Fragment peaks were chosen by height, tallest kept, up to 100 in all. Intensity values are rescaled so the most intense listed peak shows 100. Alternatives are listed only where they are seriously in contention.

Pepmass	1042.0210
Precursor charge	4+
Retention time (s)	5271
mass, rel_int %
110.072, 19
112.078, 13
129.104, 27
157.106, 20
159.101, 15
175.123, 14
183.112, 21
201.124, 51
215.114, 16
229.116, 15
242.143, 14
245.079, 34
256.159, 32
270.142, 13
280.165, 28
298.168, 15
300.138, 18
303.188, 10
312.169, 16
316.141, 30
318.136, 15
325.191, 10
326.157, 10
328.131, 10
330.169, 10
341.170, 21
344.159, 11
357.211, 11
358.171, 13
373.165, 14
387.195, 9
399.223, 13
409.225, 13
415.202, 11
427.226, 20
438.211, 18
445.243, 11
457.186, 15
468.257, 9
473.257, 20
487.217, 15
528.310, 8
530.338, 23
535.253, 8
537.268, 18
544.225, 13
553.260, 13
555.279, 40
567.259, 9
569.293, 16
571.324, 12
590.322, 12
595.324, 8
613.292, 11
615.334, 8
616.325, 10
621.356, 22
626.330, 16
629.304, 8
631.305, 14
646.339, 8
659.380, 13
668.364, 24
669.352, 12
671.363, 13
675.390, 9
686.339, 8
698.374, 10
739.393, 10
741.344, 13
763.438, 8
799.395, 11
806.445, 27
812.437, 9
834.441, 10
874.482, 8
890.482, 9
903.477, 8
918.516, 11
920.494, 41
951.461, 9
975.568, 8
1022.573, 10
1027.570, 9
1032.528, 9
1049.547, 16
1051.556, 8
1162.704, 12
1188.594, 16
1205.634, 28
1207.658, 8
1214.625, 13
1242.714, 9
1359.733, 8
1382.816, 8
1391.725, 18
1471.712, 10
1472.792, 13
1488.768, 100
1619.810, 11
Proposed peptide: GVVTESVDLDEAAPSLEQILHGPSTMPWGVENFEGGLKR
Chance of being right: 0.90
Mass error: +1.8 ppm; Share of listed intensity explained: 29%; Bonds covered: 10 of 38; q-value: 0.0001; Protein: IMP dehydrogenase/GMP reductase (Cgl0604, Q8NSR4); Location: 315-353; Protein's organism: Corynebacterium glutamicum
Annotation: 110.072 immonium H; 129.104 a2; 330.169 VTE internal; 357.211 b4; 530.338 y5; 555.279 b6-H2O; 659.380 y6; 668.364 PSLEQI internal; 806.445 y7; 903.477 y8-NH3; 920.494 y8; 1032.528 y9-NH3; 1049.547 y9; 1188.594 y11-NH3; 1205.634 y11; 1391.725 y12; 1471.712 y13-NH3; 1488.768 y13; 1619.810 y14

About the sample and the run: The sample is from Corynebacterium glutamicum ATCC 13032. The sample: strain: ATCC 13032; genotype: wild type; material: cells; medium: glucose minimal medium; time: late exponential phase; treatment: regular iron; dose: 36 µM iron. The protein sample was treated with trypsin for digestion. Mass spectrometer: TripleTOF 6600.